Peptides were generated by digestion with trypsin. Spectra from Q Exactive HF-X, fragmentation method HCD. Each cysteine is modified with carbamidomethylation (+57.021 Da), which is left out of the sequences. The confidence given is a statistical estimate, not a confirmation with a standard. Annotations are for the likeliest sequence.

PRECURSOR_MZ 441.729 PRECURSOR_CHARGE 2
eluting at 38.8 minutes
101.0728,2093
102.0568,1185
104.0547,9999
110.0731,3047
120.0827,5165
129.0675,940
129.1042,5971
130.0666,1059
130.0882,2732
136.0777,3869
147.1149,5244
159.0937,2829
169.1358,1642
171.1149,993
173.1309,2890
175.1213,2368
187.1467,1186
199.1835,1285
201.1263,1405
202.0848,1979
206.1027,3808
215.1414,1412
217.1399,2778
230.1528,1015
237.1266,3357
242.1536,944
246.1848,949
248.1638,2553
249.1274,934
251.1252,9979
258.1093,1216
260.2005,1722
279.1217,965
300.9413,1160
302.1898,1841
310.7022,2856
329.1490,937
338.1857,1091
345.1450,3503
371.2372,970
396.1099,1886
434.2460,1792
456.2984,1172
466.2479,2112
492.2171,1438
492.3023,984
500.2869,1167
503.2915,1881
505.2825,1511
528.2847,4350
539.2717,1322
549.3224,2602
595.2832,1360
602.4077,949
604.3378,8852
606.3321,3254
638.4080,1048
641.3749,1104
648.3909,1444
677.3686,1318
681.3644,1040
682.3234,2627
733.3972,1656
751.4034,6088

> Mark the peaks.
y1 +K = 147.1149; y2 +I = 260.2005; y4 +DQ = 503.2915; y5 +T = 604.3378; y6 +F = 751.4034; b2 +MF = 279.1217; y1-H2O = 129.1042; y1-NH3 = 130.0882; y3-NH3 = 371.2372; y6-H2O = 733.3972; a2 = 251.1252; internal TDQ = 345.1450; internal FTDQ = 492.2171; imm Q = 101.0728; imm M = 104.0547; imm F = 120.0827

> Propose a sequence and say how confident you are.
* MFTDQIK (prob. 99%)
Looks chimeric with: LLHGQVATAWTK (3+, m/z 442.26): y2 = 248.1638; y3 = 434.2460; y4 = 505.2825; b5 = 549.3224; y5 = 606.3321; b6 = 648.3909; y6 = 677.3686